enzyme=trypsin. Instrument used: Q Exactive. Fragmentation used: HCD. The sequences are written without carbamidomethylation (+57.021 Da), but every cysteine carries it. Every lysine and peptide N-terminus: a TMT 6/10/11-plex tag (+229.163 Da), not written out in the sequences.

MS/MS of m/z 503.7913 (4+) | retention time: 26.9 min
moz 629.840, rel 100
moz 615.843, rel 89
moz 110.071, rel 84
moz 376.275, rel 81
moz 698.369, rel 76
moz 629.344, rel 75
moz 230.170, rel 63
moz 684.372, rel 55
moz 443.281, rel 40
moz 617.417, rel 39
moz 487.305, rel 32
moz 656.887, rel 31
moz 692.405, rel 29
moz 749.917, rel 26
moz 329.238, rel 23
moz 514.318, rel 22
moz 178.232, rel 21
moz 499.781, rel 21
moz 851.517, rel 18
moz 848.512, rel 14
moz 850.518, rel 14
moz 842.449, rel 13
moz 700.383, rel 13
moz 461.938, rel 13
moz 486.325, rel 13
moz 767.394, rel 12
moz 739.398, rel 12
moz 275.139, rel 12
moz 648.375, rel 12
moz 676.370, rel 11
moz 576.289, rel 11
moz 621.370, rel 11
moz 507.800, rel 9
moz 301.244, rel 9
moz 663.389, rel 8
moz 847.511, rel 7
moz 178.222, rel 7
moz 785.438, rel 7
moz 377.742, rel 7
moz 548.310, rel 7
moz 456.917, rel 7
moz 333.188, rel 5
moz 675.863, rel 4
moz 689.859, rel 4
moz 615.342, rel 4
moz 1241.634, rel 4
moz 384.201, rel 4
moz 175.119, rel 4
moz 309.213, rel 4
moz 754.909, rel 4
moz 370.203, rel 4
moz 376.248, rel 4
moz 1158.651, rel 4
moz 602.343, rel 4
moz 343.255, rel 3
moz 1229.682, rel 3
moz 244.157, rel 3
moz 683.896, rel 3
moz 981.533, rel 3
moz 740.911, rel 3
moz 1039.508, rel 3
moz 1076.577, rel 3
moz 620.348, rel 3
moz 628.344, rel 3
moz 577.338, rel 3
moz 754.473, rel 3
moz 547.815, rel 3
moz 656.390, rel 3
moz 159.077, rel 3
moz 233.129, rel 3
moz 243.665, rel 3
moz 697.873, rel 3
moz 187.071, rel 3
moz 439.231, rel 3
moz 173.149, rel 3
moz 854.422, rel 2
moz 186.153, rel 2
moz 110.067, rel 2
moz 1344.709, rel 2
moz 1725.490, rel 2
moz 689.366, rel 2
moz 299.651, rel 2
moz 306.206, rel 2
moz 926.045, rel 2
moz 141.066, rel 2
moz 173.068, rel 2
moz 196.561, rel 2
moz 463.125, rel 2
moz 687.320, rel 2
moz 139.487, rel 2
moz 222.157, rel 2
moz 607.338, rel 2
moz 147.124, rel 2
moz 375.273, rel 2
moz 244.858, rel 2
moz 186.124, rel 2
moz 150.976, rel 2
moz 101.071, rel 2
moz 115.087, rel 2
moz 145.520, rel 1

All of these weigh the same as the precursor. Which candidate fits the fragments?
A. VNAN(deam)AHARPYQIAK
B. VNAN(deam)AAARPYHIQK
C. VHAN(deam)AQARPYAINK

VNAN(deam)AAARPYHIQK, listed as B. Matched b and y ions per candidate: 13 for A, 23 for B and 3 for C.

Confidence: confident
Assigned peaks:
* 376.275 = y1
* 617.417 = y3
* 309.213 = y3(2+)
* 754.473 = y4
* 377.742 = y4(2+)
* 507.800 = y6(2+)
* 621.370 = y8(2+)
* 656.887 = y9(2+)
* 692.405 = y10(2+)
* 461.938 = y10(3+)
* 749.917 = y11(2+)
* 785.438 = y12(2+)
* 329.238 = b1
* 443.281 = b2
* 514.318 = b3
* 629.344 = b4
* 700.383 = b5
* 842.449 = b7
* 499.781 = b8(2+)
* 548.310 = b9(2+)
* 629.840 = b10(2+)
* 698.369 = b11(2+)
* 754.909 = b12(2+)
* 487.305 = y2-17
* 244.157 = y2-17(2+)
* 577.338 = y7-17(2+)
* 648.375 = y9-17(2+)
* 683.896 = y10-17(2+)
* 981.533 = b8-17
* 689.366 = b11-18(2+)
* 689.859 = b11-17(2+)
* 301.244 = a1
* 486.325 = a3
* 159.077 = internal AN(deam)-28
* 187.071 = internal AN(deam)
* 101.071 = Q immonium
* 110.071 = H immonium
* 230.170 = intact tag